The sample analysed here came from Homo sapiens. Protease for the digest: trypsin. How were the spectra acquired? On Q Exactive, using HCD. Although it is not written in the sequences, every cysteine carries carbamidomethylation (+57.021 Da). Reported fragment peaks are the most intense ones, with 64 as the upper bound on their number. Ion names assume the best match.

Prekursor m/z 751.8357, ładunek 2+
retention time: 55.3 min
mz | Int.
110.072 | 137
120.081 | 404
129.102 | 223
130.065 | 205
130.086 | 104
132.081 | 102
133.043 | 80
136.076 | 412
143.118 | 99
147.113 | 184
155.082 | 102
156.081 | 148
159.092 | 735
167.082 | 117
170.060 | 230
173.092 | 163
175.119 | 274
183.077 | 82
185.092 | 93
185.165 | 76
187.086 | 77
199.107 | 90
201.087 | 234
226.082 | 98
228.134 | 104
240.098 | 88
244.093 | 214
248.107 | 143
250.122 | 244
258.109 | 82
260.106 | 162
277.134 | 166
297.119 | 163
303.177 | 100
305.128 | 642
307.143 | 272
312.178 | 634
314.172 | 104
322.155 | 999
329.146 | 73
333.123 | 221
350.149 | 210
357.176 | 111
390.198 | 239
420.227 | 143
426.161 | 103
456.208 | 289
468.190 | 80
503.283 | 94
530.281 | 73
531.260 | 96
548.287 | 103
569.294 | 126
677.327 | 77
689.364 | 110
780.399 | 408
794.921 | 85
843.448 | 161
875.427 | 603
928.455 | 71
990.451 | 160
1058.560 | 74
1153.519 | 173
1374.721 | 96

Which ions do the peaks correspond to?
y1: 147.11
y2: 307.14
y3: 420.23
y4: 548.29
y5: 677.33
y7: 875.43
y8: 990.45
y9: 1153.52
b2: 350.15
y1-H2O: 129.10
y1-NH3: 130.09
y4-NH3: 531.26
a2: 322.16
internal PTEQ: 456.21
internal PTEQI: 569.29
C(cam) immonium: 133.04
Y immonium: 136.08
W immonium: 159.09

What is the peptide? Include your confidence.
WYYDPTEQICK (prob. 0.99)
Looks chimeric with: EANELQQWINEK, charge 2, m/z 751.37; its peaks: b2 201.09, y3 390.20, y4 503.28, y5 689.36, y8 1058.56